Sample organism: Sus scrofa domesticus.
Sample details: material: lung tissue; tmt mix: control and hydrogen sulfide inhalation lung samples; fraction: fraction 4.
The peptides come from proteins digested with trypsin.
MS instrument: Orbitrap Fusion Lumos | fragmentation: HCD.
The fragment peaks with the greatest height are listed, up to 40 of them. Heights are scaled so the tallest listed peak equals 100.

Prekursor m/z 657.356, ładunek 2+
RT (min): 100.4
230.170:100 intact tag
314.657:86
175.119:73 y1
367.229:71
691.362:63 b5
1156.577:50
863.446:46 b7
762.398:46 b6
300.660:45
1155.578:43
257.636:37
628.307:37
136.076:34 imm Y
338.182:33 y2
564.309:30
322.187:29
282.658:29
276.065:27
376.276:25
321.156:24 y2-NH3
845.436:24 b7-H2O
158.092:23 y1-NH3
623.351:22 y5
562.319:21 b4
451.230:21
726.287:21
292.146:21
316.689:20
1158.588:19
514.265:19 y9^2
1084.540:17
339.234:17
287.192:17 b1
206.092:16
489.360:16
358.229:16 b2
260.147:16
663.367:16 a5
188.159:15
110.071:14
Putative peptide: (tmt)-GAFGEATLYR (99%)
Modified residues: a TMT 6/10/11-plex tag on the N-terminus | Formula: C57[13C]4H93N14[15N]O17 | Share of listed intensity explained: 44% | Residues whose order the peaks leave open: F3-G4